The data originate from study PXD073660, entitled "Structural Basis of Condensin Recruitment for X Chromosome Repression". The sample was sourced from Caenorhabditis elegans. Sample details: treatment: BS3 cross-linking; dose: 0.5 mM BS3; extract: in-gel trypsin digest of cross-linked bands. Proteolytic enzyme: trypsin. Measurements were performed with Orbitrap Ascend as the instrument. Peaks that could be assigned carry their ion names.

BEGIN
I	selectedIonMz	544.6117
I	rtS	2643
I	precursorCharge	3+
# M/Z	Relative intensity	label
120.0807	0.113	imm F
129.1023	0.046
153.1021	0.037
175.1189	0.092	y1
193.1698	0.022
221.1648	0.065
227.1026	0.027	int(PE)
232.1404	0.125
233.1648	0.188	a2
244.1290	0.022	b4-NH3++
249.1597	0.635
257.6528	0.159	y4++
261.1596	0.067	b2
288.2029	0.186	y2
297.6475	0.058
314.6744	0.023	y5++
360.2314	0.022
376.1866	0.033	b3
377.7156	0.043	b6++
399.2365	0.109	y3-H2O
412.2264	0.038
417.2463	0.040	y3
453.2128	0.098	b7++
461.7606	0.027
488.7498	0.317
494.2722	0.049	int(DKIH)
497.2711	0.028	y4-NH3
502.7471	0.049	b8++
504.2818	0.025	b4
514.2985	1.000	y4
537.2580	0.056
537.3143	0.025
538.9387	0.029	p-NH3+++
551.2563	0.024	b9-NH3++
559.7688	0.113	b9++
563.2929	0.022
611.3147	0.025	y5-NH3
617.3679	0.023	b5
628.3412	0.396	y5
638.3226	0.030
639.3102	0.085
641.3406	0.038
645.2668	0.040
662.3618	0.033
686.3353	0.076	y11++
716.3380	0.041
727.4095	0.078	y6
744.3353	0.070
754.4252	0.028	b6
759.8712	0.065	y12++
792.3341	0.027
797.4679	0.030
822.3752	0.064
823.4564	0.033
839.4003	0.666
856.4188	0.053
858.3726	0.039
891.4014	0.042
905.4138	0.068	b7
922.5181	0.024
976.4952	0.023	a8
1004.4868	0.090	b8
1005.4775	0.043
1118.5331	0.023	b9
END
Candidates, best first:
1) LFDKIHC[Trioxidation]VNPEIR	0.90
Error: -0.3 ppm
Protein: Chromosome condensation protein dpy-27 (dpy-27, P48996)
Residues: 702-714
Organism: Caenorhabditis elegans